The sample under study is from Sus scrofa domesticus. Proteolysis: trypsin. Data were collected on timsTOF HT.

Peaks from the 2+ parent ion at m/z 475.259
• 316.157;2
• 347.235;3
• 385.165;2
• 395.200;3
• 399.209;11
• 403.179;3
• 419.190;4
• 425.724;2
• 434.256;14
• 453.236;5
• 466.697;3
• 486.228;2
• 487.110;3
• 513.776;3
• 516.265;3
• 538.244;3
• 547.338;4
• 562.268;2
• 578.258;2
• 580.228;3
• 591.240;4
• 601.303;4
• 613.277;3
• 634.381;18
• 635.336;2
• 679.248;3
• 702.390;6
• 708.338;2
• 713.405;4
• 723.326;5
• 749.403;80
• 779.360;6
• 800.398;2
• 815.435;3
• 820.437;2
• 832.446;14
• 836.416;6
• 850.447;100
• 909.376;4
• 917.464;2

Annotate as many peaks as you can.
- 347.24: y3
- 434.26: y4
- 547.34: y5
- 634.38: y6
- 749.40: y7
- 850.45: y8
- 425.72: y8(2+)
- 403.18: b4
- 516.27: b5
- 832.45: y8-H2O
- 385.17: b4-H2O

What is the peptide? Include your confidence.
VTDSISSLK
Chance of being right: 0.99

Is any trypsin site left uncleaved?
There are none.